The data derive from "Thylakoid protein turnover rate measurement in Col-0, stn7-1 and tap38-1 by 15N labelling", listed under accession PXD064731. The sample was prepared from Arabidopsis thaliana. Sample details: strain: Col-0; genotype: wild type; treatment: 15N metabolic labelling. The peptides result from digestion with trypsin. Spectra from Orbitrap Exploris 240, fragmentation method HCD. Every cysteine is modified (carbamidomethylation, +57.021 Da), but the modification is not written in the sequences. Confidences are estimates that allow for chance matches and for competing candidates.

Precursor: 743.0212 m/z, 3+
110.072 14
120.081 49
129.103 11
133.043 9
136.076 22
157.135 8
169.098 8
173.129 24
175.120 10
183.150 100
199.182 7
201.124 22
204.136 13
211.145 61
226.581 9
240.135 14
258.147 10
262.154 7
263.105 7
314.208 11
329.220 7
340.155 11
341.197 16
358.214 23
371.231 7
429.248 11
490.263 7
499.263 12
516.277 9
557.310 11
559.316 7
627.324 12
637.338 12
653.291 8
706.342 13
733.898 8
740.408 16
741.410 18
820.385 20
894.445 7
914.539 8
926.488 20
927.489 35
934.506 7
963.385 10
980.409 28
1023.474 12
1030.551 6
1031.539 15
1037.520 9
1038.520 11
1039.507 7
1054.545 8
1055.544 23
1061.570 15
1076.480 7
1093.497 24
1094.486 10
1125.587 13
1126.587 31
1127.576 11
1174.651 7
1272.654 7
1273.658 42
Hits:
1. VSAVLFDMDGVLCNSEDLSR [90%]
Calculated mass: 2226.0297 Da | Error: +5.4 ppm | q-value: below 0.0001 | Stretches of unproven order: V1-A3, V4-V11, S15-E16, D17-L18
Peak annotations: 120.08: Imm-F; 133.04: Imm-C(cam); 169.10: b2-H2O; 175.12: y1; 240.14: b3-H2O; 258.15: b3; 262.15: y2; 358.21: y3-NH3; 371.23: internal-SAVL; 490.26: y4; 706.34: y6; 820.39: y7; 963.39: y8-NH3; 980.41: y8; 1076.48: y9-NH3; 1093.50: y9